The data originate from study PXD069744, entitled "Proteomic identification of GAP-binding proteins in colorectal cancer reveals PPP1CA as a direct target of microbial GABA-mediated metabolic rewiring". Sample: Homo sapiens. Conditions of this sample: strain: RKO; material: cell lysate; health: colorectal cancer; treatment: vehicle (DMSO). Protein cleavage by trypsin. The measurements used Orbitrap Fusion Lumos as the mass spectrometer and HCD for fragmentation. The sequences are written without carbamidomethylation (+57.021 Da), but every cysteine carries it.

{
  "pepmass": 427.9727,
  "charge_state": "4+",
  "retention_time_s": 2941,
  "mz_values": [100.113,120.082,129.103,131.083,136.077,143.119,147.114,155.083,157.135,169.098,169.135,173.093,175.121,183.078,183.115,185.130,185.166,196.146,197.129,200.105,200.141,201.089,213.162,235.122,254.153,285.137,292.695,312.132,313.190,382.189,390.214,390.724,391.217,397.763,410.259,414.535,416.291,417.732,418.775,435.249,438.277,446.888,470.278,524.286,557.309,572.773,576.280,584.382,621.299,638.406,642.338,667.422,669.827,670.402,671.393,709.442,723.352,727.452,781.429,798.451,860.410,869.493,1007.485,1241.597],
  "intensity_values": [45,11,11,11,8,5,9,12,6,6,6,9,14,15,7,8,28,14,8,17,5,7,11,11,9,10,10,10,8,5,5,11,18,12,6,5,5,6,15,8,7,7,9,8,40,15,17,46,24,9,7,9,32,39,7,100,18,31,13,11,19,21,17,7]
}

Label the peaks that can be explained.
y1 175.12
y3 390.21
y5 576.28
y6 723.35
y7 860.41
y8 1007.49
y9^2 572.77
y9^3 382.19
y10 1241.60
y10^2 621.30
y10^3 414.54
y11^2 669.83
y11^3 446.89
b2 213.16
a2 185.17
imm F 120.08

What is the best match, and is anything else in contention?
VLSAPPHFHFGQ(deam)TNR [0.90] / VLSAPPHFHFGQTN(deam)R [0.05]
The doubt is over which residue is modified.

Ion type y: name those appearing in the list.
y1, y3, y5, y6, y7, y8, y9, y10 and y11.